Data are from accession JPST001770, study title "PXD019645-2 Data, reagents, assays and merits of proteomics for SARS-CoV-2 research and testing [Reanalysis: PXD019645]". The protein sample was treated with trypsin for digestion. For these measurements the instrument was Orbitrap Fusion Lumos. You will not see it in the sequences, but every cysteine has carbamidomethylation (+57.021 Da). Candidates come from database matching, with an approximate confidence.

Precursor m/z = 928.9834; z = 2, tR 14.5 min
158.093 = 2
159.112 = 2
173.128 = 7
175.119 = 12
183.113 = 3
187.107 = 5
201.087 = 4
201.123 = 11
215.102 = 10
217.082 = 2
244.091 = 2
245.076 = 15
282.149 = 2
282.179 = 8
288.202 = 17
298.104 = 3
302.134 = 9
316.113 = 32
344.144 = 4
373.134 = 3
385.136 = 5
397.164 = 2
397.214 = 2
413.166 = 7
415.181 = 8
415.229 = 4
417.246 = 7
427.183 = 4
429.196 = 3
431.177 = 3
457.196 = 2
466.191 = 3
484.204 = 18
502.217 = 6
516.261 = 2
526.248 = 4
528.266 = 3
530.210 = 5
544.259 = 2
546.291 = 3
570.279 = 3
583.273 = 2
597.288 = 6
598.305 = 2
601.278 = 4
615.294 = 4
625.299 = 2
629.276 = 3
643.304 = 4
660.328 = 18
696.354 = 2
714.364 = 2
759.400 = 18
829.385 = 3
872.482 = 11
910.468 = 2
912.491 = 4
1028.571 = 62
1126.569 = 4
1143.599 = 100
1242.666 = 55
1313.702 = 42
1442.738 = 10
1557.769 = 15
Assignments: y1 +R 175.119, y2 +L 288.202, y3 +E 417.246, y4 +E 546.291, y5 +N 660.328, y6 +V 759.400, y7 +L 872.482, y9 +VG 1028.571, y10 +D 1143.599, y11 +V 1242.666, y12 +A 1313.702, y13 +E 1442.738, y14 +D 1557.769, b2 +LS 201.123, b5 +VDE 544.259, b6 +A 615.294, b7 +V 714.364, b8 +D 829.385, y1-NH3 158.093, y5-NH3 643.304, y10-NH3 1126.569, b2-H2O 183.113, b3-H2O 282.179, b5-H2O 526.248, b6-H2O 597.288, b7-H2O 696.354, a2 173.128, a5 516.261, int(SV-CO) 159.112, int(SV) 187.107, int(EA) 201.087, int(VD) 215.102, int(DE-CO) 217.082, int(NE) 244.091, int(DE) 245.076, int(DEA-H2O) 298.104, int(SVD) 302.134, int(DEA) 316.113, int(VDE) 344.144, int(NEE) 373.134, int(VDEA) 415.181, int(SVDE) 431.177
Matches:
* LSVDEAVDVGLVNEELR | 99%
Molecular formula: C79H133N21O30
Calculated monoisotopic mass: 1855.9527 Da
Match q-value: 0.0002